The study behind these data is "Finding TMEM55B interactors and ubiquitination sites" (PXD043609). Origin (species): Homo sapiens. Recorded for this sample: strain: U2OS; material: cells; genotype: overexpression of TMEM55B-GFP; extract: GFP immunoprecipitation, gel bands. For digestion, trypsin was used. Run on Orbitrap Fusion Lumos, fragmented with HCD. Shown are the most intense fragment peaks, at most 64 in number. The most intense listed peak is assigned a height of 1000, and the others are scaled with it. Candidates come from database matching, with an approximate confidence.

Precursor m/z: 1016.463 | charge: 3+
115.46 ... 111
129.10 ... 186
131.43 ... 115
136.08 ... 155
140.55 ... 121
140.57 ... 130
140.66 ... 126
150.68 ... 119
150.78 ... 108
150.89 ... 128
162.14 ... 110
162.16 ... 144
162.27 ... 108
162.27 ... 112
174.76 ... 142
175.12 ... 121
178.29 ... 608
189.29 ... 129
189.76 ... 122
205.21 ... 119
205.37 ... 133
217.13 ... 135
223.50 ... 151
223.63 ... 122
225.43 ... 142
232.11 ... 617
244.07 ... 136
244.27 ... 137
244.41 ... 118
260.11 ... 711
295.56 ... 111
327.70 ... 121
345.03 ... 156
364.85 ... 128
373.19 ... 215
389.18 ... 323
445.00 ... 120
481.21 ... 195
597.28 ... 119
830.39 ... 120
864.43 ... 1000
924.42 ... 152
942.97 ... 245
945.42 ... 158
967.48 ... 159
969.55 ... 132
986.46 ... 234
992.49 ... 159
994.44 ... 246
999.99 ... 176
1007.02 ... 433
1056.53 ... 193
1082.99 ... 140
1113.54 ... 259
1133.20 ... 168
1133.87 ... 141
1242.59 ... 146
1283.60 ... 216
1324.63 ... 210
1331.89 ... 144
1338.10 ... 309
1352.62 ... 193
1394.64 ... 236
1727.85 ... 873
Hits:
- C[Carbamidomethyl]VIC[Carbamidomethyl]NEC[Carbamidomethyl]LDGVPFTVDSENKIYC[Carbamidomethyl]VR [probable]
Mods: carbamidomethylation on C1, carbamidomethylation on C4, carbamidomethylation on C7 and carbamidomethylation on C23 | Elemental formula: C128H203N35O43S4 | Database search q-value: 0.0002 | Protein match: LIM domain-containing protein 1 (LIMD1, Q9UGP4) | Observed mass: 3046.367 Da | Order not fixed by the main ion series: C1-V2, C4-C7, D9-V11, P12-V15, D16-I21, Y22-V24
Fragment annotation:
115.46 ... 111 (unknown)
129.10 ... 186 (unknown)
131.43 ... 115 (unknown)
136.08 ... 155 (Imm-Y)
140.55 ... 121 (unknown)
140.57 ... 130 (unknown)
140.66 ... 126 (unknown)
150.68 ... 119 (unknown)
150.78 ... 108 (unknown)
150.89 ... 128 (unknown)
162.14 ... 110 (unknown)
162.16 ... 144 (unknown)
162.27 ... 108 (unknown)
162.27 ... 112 (unknown)
174.76 ... 142 (unknown)
175.12 ... 121 (y1)
178.29 ... 608 (unknown)
189.29 ... 129 (unknown)
189.76 ... 122 (unknown)
205.21 ... 119 (unknown)
205.37 ... 133 (unknown)
217.13 ... 135 (unknown)
223.50 ... 151 (unknown)
223.63 ... 122 (unknown)
225.43 ... 142 (unknown)
232.11 ... 617 (a2)
244.07 ... 136 (unknown)
244.27 ... 137 (unknown)
244.41 ... 118 (unknown)
260.11 ... 711 (b2)
295.56 ... 111 (unknown)
327.70 ... 121 (unknown)
345.03 ... 156 (unknown)
364.85 ... 128 (unknown)
373.19 ... 215 (b3)
389.18 ... 323 (unknown)
445.00 ... 120 (unknown)
481.21 ... 195 (unknown)
597.28 ... 119 (y4)
830.39 ... 120 (unknown)
864.43 ... 1000 (y14++)
924.42 ... 152 (unknown)
942.97 ... 245 (unknown)
945.42 ... 158 (unknown)
967.48 ... 159 (unknown)
969.55 ... 132 (unknown)
986.46 ... 234 (unknown)
992.49 ... 159 (unknown)
994.44 ... 246 (unknown)
999.99 ... 176 (y17++)
1007.02 ... 433 (unknown)
1056.53 ... 193 (y18++)
1082.99 ... 140 (unknown)
1113.54 ... 259 (unknown)
1133.20 ... 168 (unknown)
1133.87 ... 141 (unknown)
1242.59 ... 146 (unknown)
1283.60 ... 216 (y10)
1324.63 ... 210 (unknown)
1331.89 ... 144 (unknown)
1338.10 ... 309 (y22++)
1352.62 ... 193 (unknown)
1394.64 ... 236 (y23++)
1727.85 ... 873 (y14)